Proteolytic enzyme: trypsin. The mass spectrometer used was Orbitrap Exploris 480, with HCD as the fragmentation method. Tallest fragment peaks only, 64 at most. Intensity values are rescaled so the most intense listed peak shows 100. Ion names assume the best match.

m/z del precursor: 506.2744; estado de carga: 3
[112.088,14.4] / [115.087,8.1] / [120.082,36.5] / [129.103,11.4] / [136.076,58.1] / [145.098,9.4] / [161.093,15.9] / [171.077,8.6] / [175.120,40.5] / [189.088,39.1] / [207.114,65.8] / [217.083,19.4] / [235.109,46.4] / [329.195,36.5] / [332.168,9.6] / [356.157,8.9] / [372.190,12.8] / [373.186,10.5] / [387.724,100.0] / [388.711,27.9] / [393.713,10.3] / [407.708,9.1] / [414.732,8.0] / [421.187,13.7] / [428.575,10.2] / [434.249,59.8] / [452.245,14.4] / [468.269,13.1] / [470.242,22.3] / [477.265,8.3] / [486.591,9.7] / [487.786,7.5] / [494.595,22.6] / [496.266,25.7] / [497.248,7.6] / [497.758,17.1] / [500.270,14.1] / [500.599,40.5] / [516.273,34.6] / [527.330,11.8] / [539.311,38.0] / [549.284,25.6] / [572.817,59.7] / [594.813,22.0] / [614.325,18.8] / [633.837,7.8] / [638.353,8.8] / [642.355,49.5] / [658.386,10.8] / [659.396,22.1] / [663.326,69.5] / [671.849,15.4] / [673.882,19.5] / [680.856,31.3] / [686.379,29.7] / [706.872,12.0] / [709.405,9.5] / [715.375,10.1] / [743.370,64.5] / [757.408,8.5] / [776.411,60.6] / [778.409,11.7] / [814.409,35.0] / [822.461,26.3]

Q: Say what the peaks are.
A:
175.120: y(1)+
329.195: y(3)+
387.724: y(7)++
452.245: y(8)++
516.273: y(9)++
572.817: y(10)++
434.249: y(11)+++
477.265: y(12)+++
217.083: b(2)+
373.186: b(3)+
614.325: b(5)+
743.370: b(6)+
372.190: b(6)++
814.409: b(7)+
407.708: b(7)++
594.813: b(10)++
671.849: b(12)++
468.269: y(4)-NH3+
539.311: y(5)-NH3+
686.379: y(6)-NH3+
757.408: y(7)-NH3+
642.355: y(11)-NH3++
706.872: y(12)-NH3++
356.157: b(3)-NH3+
189.088: a(2)+
715.375: a(6)+
500.270: prec-H2O+++
500.599: prec-NH3+++
112.088: Imm-R-NH3
120.082: Imm-F

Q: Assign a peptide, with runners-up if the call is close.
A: SERLQEAFARPGR
Probability: 0.99